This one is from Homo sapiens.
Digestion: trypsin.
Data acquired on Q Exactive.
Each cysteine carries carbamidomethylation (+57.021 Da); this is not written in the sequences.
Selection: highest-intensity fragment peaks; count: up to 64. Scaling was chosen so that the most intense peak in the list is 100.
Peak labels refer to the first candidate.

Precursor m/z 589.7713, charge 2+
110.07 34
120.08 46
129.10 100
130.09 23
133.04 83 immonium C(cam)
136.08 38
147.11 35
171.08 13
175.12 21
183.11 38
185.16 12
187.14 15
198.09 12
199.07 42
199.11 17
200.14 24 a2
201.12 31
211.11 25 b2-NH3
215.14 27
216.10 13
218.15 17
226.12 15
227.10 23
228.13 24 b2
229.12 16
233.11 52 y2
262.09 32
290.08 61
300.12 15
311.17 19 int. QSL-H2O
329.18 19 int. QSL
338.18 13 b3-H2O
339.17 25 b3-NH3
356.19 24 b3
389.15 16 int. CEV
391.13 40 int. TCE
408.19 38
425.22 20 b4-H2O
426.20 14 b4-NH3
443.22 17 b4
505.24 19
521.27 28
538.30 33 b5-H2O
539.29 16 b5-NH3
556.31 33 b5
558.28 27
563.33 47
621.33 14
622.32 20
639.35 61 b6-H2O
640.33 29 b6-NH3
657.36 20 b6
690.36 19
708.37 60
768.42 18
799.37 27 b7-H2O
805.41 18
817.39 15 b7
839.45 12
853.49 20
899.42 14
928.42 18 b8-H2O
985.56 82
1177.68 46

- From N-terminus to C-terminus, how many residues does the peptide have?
  Peptide length = 10 residues.

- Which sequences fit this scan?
  QVQSLTCEVD (99%)

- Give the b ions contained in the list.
  b2, b3, b4, b5, b6 and b7.

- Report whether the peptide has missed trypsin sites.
  None present.

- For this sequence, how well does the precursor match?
  Referenced to the computed m/z of 589.7715, the error is -0.4 ppm.